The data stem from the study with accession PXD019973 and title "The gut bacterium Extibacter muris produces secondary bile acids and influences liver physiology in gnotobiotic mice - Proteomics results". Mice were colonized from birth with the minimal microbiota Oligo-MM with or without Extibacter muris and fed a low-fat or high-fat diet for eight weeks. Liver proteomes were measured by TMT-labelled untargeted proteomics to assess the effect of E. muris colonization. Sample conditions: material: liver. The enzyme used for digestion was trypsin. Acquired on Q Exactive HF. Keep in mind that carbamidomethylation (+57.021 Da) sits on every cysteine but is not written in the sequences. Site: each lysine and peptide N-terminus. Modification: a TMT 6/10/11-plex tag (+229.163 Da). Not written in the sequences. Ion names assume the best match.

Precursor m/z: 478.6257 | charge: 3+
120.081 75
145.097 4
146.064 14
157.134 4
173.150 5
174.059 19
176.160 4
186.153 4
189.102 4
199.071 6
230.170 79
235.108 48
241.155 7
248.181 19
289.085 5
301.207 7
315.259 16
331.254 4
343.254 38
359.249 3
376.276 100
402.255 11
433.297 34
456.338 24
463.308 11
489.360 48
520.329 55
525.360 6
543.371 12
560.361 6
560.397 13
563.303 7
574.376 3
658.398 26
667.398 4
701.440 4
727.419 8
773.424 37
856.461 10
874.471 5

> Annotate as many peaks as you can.
376.276 [y1 +K], 489.360 [y2 +L], 560.397 [y3 +A], 343.254 [b1 +I], 456.338 [b2 +L], 543.371 [b3 +S], 658.398 [b4 +D], 773.424 [b5 +D], 874.471 [b6 +T], 359.249 [y1-NH3], 525.360 [b3-H2O], 856.461 [b6-H2O], 315.259 [a1], 230.170 [whole tag]

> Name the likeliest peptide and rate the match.
ILSDDTALK, probability 99%

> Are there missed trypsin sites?
No missed cleavages.